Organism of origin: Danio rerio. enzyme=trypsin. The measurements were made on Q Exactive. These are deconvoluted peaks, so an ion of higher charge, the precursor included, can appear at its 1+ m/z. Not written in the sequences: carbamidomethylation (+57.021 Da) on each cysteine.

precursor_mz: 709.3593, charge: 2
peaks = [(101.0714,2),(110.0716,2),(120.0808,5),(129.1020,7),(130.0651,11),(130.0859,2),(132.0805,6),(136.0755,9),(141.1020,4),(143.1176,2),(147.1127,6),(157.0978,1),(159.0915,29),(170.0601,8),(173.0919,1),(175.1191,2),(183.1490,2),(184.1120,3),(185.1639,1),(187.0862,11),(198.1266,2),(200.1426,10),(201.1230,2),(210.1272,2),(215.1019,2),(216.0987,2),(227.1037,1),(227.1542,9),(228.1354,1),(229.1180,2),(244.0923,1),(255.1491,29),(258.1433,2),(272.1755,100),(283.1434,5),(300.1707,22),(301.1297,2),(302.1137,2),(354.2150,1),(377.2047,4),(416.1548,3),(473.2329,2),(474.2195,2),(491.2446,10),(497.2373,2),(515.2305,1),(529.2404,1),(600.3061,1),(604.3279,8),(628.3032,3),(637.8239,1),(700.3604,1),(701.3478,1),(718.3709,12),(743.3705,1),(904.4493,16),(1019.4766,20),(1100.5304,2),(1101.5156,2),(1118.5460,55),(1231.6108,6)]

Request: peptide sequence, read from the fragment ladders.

A neutral mass of 1416.704 Da follows from the precursor at m/z 709.3593 with charge 2+.

Series: y; read from: C-terminus; start: water plus a proton (19.018):
y1 147.1127: +128.0949 = K
y3 377.2047: +230.0920 = tentatively E + T, or M + V, order unknown
y4 491.2446: +114.0399 = N
y5 604.3279: +113.0833 = L/I
y6 718.3709: +114.0430 = N
y7 904.4493: +186.0784 = W
y8 1019.4766: +115.0273 = D
y9 1118.5460: +99.0694 = V
The last y ion falls 299.17 short of MH+, which corresponds to tentatively L/I + W, order unknown

The steps fix <299.17>VDWNLN<230.0920>K, where a mass stands for residues that they leave open. L = Leu or Ile.

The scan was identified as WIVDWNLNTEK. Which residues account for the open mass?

299.17 = WI (calculated 299.163)
230.0920 = TE (calculated 230.090)
The peptide's calculated mass is 1416.704 Da.

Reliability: 99%
Fragment annotation: 129.1020 [y1-H2O], 130.0859 [y1-NH3], 147.1127 [y1], 159.0915 [W immonium], 215.1019 [internal VD], 216.0987 [internal NT], 228.1354 [internal NL], 258.1433 [y2-H2O], 272.1755 [a2], 300.1707 [b2], 301.1297 [internal WN], 302.1137 [internal DW], 377.2047 [y3], 416.1548 [internal DWN], 473.2329 [y4-H2O], 474.2195 [y4-NH3], 491.2446 [y4], 529.2404 [internal DWNL], 604.3279 [y5], 701.3478 [y6-NH3], 718.3709 [y6], 904.4493 [y7], 1019.4766 [y8], 1100.5304 [y9-H2O], 1101.5156 [y9-NH3], 1118.5460 [y9]